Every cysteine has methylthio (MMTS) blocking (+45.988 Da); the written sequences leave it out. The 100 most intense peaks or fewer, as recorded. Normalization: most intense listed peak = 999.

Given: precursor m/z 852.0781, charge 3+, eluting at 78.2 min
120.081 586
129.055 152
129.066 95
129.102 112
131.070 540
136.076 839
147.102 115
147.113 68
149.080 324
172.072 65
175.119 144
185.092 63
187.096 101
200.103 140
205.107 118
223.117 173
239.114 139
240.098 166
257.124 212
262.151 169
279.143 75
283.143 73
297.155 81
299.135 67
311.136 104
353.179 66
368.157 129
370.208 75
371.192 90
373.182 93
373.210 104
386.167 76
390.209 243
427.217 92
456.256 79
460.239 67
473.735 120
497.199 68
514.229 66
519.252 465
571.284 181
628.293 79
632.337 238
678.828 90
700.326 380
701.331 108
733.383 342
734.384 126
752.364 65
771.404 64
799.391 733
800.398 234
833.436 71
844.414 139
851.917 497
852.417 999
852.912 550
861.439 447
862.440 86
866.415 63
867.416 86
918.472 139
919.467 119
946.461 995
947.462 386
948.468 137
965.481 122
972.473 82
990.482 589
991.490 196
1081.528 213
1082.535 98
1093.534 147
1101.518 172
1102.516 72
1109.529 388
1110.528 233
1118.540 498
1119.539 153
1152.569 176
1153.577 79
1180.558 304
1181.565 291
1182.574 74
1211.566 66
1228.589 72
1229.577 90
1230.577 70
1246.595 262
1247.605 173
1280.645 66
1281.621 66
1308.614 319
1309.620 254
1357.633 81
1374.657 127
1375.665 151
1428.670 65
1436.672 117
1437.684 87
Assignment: RLADDEVFYAQQQEQTIEQSR, high
Theoretical neutral mass: 2553.2096 Da | Precursor mass error: +1.1 ppm | Matched intensity: 71% | Cleavages seen: 17 of 20 | Measured neutral mass: 2553.212 Da | Order not fixed by the main ion series: R1-D4
Matched peaks: 120.081 imm(F) | 136.076 imm(Y) | 175.119 y1 | 187.096 y3-17^2 | 200.103 internal-AQ | 257.124 internal-QQ | 262.151 y2 | 283.143 internal-FY-28 | 311.136 internal-FY | 353.179 internal-IEQ-18 | 368.157 internal-QQE-18 | 371.192 internal-IEQ | 373.182 y3-17 | 386.167 internal-QQE | 390.209 y3 | 456.256 b4 | 473.735 b8^2 | 519.252 y4 | 571.284 b5 | 632.337 y5 | 678.828 y11-18^2 | 700.326 b6 | 701.331 b6 iso1 | 733.383 y6 | 734.384 y6 iso1 | 799.391 b7 | 800.398 b7 iso1 | 844.414 y7-17 | 861.439 y7 | 862.440 y7 iso1 | 918.472 a8 | 919.467 a8 iso1 | 946.461 b8 | 947.462 b8 iso1 | 948.468 b8 iso2 | 972.473 y8-18 | 990.482 y8 | 991.490 y8 iso1 | 1081.528 a9 | 1082.535 a9 iso1 | 1101.518 y9-17 | 1102.516 y9-17 iso1 | 1109.529 b9 | 1110.528 b9 iso1 | 1118.540 y9 | 1119.539 y9 iso1 | 1152.569 a10 | 1153.577 a10 iso1 | 1180.558 b10 | 1181.565 b10 iso1 | 1182.574 b10 iso2 | 1228.589 y10-18 | 1229.577 y10-17 | 1230.577 y10-17 iso1 | 1246.595 y10 | 1247.605 y10 iso1 | 1308.614 b11 | 1309.620 b11 iso1 | 1357.633 y11-17 | 1374.657 y11 | 1375.665 y11 iso1 | 1428.670 y12-17 | 1436.672 b12 | 1437.684 b12 iso1

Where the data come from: The analysed material came from Marchantia polymorpha. Proteins were cut into peptides with trypsin. Acquired on Orbitrap Exploris 480 with HCD.